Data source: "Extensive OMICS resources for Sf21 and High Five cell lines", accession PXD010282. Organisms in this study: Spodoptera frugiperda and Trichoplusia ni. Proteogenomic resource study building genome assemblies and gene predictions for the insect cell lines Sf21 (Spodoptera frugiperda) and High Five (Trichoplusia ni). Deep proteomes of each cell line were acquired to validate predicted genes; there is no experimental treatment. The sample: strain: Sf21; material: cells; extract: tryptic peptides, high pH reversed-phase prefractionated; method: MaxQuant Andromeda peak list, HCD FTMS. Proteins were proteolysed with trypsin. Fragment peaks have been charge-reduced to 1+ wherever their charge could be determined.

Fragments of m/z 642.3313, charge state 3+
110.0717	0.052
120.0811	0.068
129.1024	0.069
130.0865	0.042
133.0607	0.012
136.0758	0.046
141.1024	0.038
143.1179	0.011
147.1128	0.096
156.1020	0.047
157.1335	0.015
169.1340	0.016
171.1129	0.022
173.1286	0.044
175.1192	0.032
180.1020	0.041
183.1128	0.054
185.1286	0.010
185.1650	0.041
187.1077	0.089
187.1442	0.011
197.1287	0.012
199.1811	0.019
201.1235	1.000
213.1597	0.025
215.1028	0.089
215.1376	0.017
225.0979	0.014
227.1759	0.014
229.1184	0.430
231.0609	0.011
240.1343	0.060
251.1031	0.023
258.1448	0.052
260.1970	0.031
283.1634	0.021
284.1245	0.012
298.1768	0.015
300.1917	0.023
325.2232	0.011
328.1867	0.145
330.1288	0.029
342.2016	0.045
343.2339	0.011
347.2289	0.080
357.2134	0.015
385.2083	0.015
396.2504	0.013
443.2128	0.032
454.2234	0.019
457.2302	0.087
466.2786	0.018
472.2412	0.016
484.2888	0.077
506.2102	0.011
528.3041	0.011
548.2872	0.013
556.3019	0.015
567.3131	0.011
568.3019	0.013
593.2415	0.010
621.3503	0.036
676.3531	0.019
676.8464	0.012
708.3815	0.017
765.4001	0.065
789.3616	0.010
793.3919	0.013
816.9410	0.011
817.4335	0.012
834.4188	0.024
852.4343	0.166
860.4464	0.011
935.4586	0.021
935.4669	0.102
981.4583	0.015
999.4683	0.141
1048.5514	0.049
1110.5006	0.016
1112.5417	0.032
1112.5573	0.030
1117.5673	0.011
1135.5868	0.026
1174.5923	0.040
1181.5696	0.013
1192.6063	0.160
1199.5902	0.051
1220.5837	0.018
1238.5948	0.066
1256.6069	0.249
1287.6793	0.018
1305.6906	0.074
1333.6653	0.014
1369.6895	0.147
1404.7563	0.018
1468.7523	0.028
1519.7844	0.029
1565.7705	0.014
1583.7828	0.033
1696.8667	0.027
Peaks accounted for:
- 110.0717: imm(H)
- 129.1024: y1-H2O
- 130.0865: y1-NH3
- 143.1179: internal-LG-CO
- 147.1128: y1
- 171.1129: internal-LG
- 185.1650: internal-VL-CO
- 187.1077: internal-DV-CO
- 199.1811: internal-II-CO
- 201.1235: a2
- 213.1597: internal-VL
- 215.1028: internal-DV
- 225.0979: internal-SH
- 227.1759: internal-II
- 229.1184: b2
- 240.1343: internal-LGS-H2O
- 258.1448: internal-LGS
- 260.1970: y2
- 328.1867: internal-IDV
- 342.2016: b3
- 347.2289: y3
- 357.2134: internal-VLGS
- 385.2083: internal-DVLG
- 457.2302: b4
- 466.2786: y4-H2O
- 484.2888: y4
- 528.3041: a5
- 556.3019: b5
- 621.3503: y5
- 708.3815: y6
- 765.4001: y7
- 834.4188: y8-H2O
- 852.4343: y8
- 935.4669: y9-CH4SO
- 981.4583: y9-H2O
- 999.4683: y9
- 1048.5514: y10-CH4SO
- 1112.5573: y10
- 1135.5868: y11-CH4SO
- 1181.5696: y11-H2O
- 1192.6063: y12-CH4SO
- 1199.5902: y11
- 1238.5948: y12-H2O
- 1256.6069: y12
- 1305.6906: y13-CH4SO
- 1369.6895: y13
- 1404.7563: y14-CH4SO
- 1468.7523: y14
- 1519.7844: y15-CH4SO
- 1565.7705: y15-H2O
- 1583.7828: y15
- 1696.8667: y16
Candidate: DIIDVLGSLM[Oxidation]SGSHHSLK (confident)
Molecular formula: C82H137N23O28S
Calculated mass: 1923.9724 Da
Error: -0.2 ppm
Backbone bonds with an ion: 16 of 17
Protein: SFRICE_014401 (SFRICE_014401, A0A2H1WF89)
Residues: 386-403
Protein's organism: Spodoptera frugiperda
Precursor neutral mass: 1923.972 Da